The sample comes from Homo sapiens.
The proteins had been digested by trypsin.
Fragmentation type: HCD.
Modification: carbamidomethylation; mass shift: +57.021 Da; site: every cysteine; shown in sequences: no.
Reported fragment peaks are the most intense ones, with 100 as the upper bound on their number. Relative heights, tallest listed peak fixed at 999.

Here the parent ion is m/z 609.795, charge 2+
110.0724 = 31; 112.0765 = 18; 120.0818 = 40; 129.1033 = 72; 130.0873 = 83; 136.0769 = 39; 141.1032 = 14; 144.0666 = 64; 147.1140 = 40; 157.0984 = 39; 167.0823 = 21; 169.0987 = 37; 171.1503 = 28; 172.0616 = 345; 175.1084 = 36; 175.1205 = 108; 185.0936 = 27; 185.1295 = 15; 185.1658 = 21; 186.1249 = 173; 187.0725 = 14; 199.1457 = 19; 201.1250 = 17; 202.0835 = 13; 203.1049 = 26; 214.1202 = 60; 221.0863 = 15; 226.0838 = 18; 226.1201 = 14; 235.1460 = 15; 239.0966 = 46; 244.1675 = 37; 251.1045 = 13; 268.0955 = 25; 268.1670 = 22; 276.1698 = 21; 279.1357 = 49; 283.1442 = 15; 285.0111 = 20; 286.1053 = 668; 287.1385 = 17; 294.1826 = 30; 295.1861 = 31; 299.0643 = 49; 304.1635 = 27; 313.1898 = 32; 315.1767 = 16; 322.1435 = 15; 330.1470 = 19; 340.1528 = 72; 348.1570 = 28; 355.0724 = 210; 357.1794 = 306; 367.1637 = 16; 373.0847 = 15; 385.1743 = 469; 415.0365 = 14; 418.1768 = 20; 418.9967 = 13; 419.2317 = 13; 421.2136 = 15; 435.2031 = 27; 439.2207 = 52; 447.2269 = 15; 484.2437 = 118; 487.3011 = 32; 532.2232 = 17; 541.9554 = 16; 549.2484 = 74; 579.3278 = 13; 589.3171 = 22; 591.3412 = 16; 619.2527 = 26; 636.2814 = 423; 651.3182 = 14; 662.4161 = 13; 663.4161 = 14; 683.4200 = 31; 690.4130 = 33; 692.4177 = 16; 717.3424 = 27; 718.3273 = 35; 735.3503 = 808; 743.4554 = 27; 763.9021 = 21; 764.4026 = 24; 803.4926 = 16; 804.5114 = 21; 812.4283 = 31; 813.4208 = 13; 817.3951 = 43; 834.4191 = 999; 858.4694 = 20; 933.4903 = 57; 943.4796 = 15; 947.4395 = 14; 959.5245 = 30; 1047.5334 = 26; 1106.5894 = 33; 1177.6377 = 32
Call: [Acetyl]-ENVVVSNMER
Confidence in the match: firm
Could also be: none in contention
Molecular formula: C49H83N15O19S
Calculated monoisotopic mass: 1217.5710 Da
Explained intensity: 72%
Bonds covered: 9 of 9
Organism: Homo sapiens
Peak annotations: a1+ at 144.0666 | internal VV-CO at 171.1503 | b1+ at 172.0616 | y1+ at 175.1205 | internal NV-CO at 186.1249 | internal VV at 199.1457 | internal SN at 202.0835 | internal NV at 214.1202 | b2-H2O+ at 268.0955 | b2+ at 286.1053 | y2-NH3+ at 287.1385 | y2+ at 304.1635 | internal NVV at 313.1898 | a3+ at 357.1794 | b3-H2O+ at 367.1637 | b3+ at 385.1743 | y3-NH3+ at 418.1768 | y3+ at 435.2031 | b4+ at 484.2437 | y4-NH3+ at 532.2232 | y4+ at 549.2484 | y5-NH3+ at 619.2527 | y5+ at 636.2814 | y6-H2O+ at 717.3424 | y6-NH3+ at 718.3273 | y6+ at 735.3503 | y7-NH3+ at 817.3951 | y7+ at 834.4191 | y8+ at 933.4903 | y9+ at 1047.5334